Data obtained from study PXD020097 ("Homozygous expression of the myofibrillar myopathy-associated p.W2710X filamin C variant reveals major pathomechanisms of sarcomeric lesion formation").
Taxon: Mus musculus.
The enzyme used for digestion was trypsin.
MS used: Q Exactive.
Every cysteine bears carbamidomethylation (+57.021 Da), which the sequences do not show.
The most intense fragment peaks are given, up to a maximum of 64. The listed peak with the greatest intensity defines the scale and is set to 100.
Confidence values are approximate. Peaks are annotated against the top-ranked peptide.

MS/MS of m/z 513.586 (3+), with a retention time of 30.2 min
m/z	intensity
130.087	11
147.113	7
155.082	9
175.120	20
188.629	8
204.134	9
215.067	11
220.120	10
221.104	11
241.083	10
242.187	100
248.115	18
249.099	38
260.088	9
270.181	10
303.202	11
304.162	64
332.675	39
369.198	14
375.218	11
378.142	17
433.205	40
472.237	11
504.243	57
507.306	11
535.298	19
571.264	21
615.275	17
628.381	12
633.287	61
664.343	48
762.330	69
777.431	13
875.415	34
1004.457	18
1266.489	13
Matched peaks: y1 (175.12), y2 (304.16), y3 (433.21), y4 (504.24), y5 (633.29), y6 (762.33), y7 (875.42), y8 (1004.46), y9++ (571.26), b2 (270.18), b4 (535.30), b5 (664.34), b5++ (332.68), b6 (777.43), y5-H2O (615.28), a2 (242.19), a4 (507.31)
Ranked matches: {"K(+27.99)IQHELEEAEER": 0.70, "(+27.99)-KIQHELEEAEER": 0.10, "(+27.99)-KLQHELEEAEER": 0.10}
Precursor neutral mass: 1537.736 Da